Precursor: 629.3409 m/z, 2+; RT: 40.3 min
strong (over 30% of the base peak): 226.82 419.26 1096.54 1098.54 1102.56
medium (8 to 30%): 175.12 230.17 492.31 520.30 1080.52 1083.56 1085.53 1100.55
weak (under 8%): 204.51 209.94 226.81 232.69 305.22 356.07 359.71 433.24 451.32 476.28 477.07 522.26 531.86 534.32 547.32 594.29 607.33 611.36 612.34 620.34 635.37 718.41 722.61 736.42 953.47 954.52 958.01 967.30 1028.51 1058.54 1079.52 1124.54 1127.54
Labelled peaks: 175.12 is y1; 522.26 is y4; 534.32 is b3; 635.37 is b4; 736.42 is b5; 954.52 is b7; 1083.56 is b8; 718.41 is b5-H2O; 620.34 is precursor-H2O²⁺; 305.22 is tag ion
Sequences that fit:
  [TMTpro]-GATTTFAER - 90%
PTMs: a TMTpro tag on the N-terminus
Chemical formula: C48[13C]7H89N13[15N]2O18
Calculated monoisotopic mass: 1256.6686 Da
Precursor mass error: -1.0 ppm
Explained intensity: 12%
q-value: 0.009
Measured neutral mass: 1256.667 Da

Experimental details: The enzyme used for digestion was trypsin. Mass spectrometer used: Orbitrap Fusion Lumos.